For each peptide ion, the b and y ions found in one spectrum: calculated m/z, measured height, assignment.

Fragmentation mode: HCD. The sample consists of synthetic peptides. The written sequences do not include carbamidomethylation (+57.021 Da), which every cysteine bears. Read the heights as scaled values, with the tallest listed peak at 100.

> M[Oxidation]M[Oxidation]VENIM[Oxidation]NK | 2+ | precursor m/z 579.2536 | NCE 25
147.113 8 [y1]
261.156 26 [y2]
295.078 74 [b2]
394.146 32 [b3]
408.191 34 [y3]
505.736 8 [y8 2+]
521.275 13 [y4]
523.189 18 [b4]
635.318 37 [y5]
637.232 11 [b5]
750.316 18 [b6]
764.361 100 [y6]
863.429 100 [y7]
897.352 11 [b7]
1010.465 11 [y8]

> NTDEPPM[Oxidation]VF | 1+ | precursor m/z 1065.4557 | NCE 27
216.098 2 [b2]
460.167 2 [b4]
509.243 6 [y4]
557.220 3 [b5]
606.296 100 [y5]
735.338 3 [y6]
801.308 3 [b7]
900.377 7 [b8]

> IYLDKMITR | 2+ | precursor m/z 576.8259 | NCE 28
175.119 50 [y1]
277.155 50 [b2]
438.752 43 [y7 2+]
439.246 14 [b7 2+]
505.266 7 [b4]
520.291 100 [y4]
648.386 29 [y5]
763.413 50 [y6]
876.497 79 [y7]
877.485 29 [b7]
1039.560 14 [y8]

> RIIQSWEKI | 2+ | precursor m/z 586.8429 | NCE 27
132.102 3 [y1]
260.197 28 [y2]
270.192 1 [b2]
383.277 6 [b3]
389.239 5 [y3]
392.727 3 [b6 2+]
457.248 1 [b7 2+]
511.335 11 [b4]
521.296 3 [b8 2+]
575.319 2 [y4]
598.367 14 [b5]
662.351 3 [y5]
784.446 31 [b6]
790.409 1 [y6]
913.489 100 [b7]
1041.584 6 [b8]

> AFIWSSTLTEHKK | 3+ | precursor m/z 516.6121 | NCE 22
219.113 31 [b2]
332.197 7 [b3]
472.264 2 [y8 2+]
515.780 17 [y9 2+]
608.820 73 [y10 2+]
642.357 2 [y5]
665.362 100 [y11 2+]
738.896 6 [y12 2+]
1030.553 3 [y9]

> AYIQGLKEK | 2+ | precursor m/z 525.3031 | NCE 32
147.113 8 [y1]
235.108 88 [b2]
276.155 9 [y2]
348.192 15 [b3]
351.711 8 [y6 2+]
404.250 14 [y3]
408.253 56 [y7 2+]
489.785 23 [y8 2+]
517.334 10 [y4]
574.356 84 [y5]
702.414 75 [y6]
815.499 100 [y7]
903.493 5 [b8]

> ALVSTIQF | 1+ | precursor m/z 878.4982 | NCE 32
166.086 3 [y1]
185.128 76 [b2]
284.197 100 [b3]
294.145 54 [y2]
371.229 17 [b4]
407.229 11 [y3]
472.277 26 [b5]
585.361 7 [b6]
595.309 6 [y5]

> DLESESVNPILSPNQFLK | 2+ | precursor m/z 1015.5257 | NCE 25
147.113 7 [y1]
229.118 7 [b2]
260.197 5 [y2]
358.161 12 [b3]
407.265 7 [y3]
445.193 7 [b4]
535.324 3 [y4]
574.235 11 [b5]
578.840 2 [y10 2+]
635.861 3 [y11 2+]
661.268 14 [b6]
746.420 50 [y6]
760.336 13 [b7]
793.433 2 [y14 2+]
833.452 100 [y7]
836.949 5 [y15 2+]
874.379 22 [b8]
901.470 2 [y16 2+]
946.536 29 [y8]
971.432 3 [b9]
1059.620 6 [y9]
1084.516 7 [b10]
1156.672 89 [y10]
1197.600 12 [b11]
1270.715 50 [y11]
1284.632 5 [b12]
1369.784 7 [y12]
1456.816 7 [y13]